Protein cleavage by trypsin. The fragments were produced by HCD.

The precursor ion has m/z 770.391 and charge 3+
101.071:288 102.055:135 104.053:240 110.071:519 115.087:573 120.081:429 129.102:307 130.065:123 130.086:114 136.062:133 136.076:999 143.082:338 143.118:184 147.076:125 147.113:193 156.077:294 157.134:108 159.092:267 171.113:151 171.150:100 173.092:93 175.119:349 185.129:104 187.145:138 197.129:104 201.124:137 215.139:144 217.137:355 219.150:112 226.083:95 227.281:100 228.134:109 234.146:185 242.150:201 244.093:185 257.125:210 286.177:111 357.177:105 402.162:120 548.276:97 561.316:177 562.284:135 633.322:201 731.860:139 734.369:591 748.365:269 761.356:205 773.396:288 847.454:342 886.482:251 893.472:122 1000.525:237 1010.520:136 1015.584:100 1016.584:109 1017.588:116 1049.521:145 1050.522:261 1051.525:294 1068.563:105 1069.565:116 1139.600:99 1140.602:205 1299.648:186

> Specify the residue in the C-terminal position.
Lysine (K)

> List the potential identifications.
(carb)-VVYRPDINQGNYLTANDVSK, 85%; or something else, 15%

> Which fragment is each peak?
136.076 Imm-Y, 734.369 y7, 115.087 a1, 847.454 y8, 143.082 b1, 129.102 y1-H2O, 773.396 b6, 101.071 Imm-Q, 886.482 b7, 1000.525 b8, 242.150 b2, 633.322 y6, 147.113 y1, 1299.648 b11, 234.146 y2, 561.316 b4, 731.860 b12(2+), 1010.520 y9, 562.284 y5, 402.162 int TAND, 130.086 y1-NH3, 286.177 int LTA

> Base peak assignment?
You are looking at Imm-Y at m/z 136.076, which corresponds to the immonium ion of tyrosine.

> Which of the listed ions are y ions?
y1, y2, y5, y6, y7, y8 and y9.

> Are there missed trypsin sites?
Zero.